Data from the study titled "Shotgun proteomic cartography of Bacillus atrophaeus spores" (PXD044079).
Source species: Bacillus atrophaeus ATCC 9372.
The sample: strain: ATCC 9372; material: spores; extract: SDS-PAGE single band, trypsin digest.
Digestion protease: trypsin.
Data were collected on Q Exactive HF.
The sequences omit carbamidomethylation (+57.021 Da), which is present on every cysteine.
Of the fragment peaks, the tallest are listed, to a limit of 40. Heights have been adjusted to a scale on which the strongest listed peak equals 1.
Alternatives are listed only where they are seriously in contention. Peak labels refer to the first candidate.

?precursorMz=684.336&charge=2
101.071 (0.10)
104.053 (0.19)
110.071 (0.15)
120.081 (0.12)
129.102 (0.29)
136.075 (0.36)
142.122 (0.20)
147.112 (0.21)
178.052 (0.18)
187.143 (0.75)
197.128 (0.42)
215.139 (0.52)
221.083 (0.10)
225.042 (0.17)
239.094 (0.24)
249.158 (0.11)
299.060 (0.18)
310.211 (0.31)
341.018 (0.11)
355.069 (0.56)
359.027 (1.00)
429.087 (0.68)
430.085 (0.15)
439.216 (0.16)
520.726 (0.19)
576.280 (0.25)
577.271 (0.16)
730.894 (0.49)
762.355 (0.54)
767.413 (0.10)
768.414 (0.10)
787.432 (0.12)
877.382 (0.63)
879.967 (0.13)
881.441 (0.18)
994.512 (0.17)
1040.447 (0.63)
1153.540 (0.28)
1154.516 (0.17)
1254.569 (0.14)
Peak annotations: 147.11 (y1); 439.22 (y3); 576.28 (y4); 762.36 (y5); 877.38 (y6); 1040.45 (y7); 520.73 (y7++); 1153.54 (y8); 577.27 (y8++); 1254.57 (y9); 215.14 (b2); 129.10 (y1-H2O); 197.13 (b2-H2O); 310.21 (b3-H2O); 187.14 (a2); 110.07 (imm(H)); 136.08 (imm(Y))
Leading candidate: ITLYDWHYEK (firm, 99%)
Modifications: none; Molecular formula: C66H90N14O18; Monoisotopic mass: 1366.6558 Da; Neutral mass: 1366.657 Da; Residues the ladder does not order: Y8-E9